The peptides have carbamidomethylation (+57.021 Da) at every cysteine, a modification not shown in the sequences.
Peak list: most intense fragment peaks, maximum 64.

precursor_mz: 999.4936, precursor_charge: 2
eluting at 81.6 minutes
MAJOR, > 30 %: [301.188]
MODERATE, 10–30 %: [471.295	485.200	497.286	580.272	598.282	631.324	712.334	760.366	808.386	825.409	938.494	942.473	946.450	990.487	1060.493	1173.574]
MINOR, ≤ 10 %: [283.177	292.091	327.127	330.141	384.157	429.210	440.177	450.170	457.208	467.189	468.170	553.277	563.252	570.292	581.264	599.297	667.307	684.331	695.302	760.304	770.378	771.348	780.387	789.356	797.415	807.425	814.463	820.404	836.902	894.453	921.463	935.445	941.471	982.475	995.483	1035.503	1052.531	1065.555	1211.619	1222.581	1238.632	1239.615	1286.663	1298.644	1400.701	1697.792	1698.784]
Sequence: NPDGTLNLLNWECGIPGK
P(correct): 99%
PTMs: only the fixed ones
Calculated mass: 1996.9677 Da
Mass error: +2.5 ppm
Bonds covered: 13 of 17
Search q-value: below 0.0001
Order taken from the database: P2-D3, G14-I15, P16-K18
Peak identities:
283.18,y(3)-H2O
301.19,y(3)
327.13,b(3)
384.16,b(4)
457.21,a(5)
467.19,b(5)-H2O
468.17,b(5)-NH3
471.30,y(5)
485.20,b(5)
570.29,a(6)
580.27,b(6)-H2O
581.26,b(6)-NH3
598.28,b(6)
631.32,y(6)
684.33,a(7)
695.30,b(7)-NH3
712.33,b(7)
760.37,y(7)
797.42,a(8)
808.39,b(8)-NH3
825.41,b(8)
921.46,b(9)-NH3
938.49,b(9)
942.47,y(17)(2+)
946.45,y(8)
990.49,precursor-H2O(2+)
1035.50,b(10)-NH3
1052.53,b(10)
1060.49,y(9)
1173.57,y(10)
1238.63,b(11)
1286.66,y(11)
1400.70,y(12)
1697.79,b(15)
1698.78,b(15) M+1

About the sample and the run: Source species: Adineta vaga. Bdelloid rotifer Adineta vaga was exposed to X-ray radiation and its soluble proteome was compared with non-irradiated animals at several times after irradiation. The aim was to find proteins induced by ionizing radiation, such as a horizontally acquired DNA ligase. Conditions of this sample: material: whole animal soluble protein extract. The proteins had been digested by trypsin. These spectra were measured on timsTOF Pro.